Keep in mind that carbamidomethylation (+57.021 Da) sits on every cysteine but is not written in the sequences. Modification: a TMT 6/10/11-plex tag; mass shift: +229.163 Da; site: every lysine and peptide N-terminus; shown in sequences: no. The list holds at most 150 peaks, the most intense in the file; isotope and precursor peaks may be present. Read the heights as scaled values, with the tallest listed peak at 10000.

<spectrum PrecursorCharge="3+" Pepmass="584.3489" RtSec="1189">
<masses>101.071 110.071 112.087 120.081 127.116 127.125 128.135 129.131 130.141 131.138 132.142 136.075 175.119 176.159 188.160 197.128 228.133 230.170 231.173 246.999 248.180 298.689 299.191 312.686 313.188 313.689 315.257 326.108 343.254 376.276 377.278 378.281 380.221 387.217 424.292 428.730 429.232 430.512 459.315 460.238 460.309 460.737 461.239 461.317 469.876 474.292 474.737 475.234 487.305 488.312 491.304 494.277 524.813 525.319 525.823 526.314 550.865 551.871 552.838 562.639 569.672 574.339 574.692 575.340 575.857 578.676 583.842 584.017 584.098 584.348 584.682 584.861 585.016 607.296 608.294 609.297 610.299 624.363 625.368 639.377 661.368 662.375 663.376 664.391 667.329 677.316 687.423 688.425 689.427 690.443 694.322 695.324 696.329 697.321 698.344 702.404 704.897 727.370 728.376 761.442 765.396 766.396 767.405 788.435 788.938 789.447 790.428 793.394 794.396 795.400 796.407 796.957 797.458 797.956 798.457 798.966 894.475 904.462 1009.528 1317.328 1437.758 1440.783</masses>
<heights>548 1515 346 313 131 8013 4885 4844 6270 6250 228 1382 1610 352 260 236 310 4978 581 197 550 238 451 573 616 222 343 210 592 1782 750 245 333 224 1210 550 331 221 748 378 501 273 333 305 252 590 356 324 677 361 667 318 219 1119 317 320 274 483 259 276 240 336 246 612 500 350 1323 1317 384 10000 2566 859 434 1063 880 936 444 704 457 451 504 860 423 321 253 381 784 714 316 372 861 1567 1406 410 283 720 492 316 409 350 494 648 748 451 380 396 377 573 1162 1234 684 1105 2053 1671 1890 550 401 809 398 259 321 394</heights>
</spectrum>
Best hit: LMIDSDKNK (95%)
Molecular formula: C68[13C]12H138N15[15N]3O22S; Calculated monoisotopic mass: 1750.0267 Da; Precursor mass error: -1.1 ppm; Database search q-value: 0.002; Order taken from the database: I3-D4, S5-D6, K7-N8
Interpreted peaks:
127.125 → reporter ion
128.135 → reporter ion
129.131 → reporter ion
130.141 → reporter ion
131.138 → reporter ion
132.142 → reporter ion M+1
230.170 → whole tag
231.173 → whole tag M+1
315.257 → a1
343.254 → b1
376.276 → y1
377.278 → y1 M+1
378.281 → y1 M+2
424.292 → y3^2
474.292 → b2
525.319 → y5^2
525.823 → y5^2 M+1
578.676 → precursor-NH3^3
584.348 → precursor^3
584.682 → precursor^3 M+1
585.016 → precursor^3 M+2
639.377 → y7^2
702.404 → b4
704.897 → y8^2
904.462 → b6

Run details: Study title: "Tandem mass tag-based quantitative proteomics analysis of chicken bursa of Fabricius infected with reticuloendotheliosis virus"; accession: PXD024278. Sample: Gallus gallus. Recorded for this sample: strain: specific-pathogen-free chicken; material: bursa of Fabricius; fraction: 5. The proteins had been digested by trypsin. How were the spectra acquired? On Q Exactive Plus, using HCD.